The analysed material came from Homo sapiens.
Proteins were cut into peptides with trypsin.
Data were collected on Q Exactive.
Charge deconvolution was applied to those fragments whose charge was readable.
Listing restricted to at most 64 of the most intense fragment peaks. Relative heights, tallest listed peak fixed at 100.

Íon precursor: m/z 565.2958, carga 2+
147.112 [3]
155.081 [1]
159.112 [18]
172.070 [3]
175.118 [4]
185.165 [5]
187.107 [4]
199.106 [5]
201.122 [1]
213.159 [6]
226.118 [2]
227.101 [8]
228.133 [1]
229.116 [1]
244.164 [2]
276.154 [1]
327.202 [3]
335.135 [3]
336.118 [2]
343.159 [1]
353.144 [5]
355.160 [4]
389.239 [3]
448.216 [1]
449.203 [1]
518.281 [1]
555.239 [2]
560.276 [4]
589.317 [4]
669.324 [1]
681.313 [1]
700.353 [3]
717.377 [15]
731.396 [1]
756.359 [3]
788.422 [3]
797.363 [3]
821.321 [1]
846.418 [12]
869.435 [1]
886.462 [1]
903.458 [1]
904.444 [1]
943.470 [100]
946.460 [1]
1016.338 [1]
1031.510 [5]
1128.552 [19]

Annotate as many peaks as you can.
147.112 is y1 +K | 276.154 is y2 +E | 389.239 is y3 +L | 518.281 is y4 +E | 589.317 is y5 +A | 717.377 is y6 +Q | 846.418 is y7 +E | 943.470 is y8 +P | 187.107 is b2 +SV | 700.353 is y6-NH3 | 159.112 is a2 | 199.106 is int. PE-CO | 227.101 is int. PE | 355.160 is int. PEQ | 555.239 is int. PEQAE

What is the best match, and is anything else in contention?
1. SVPEQAELEK 0.90

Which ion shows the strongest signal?
The signal at m/z 943.470 is annotated y8: the last 8 residues (PEQAELEK), charge 1+.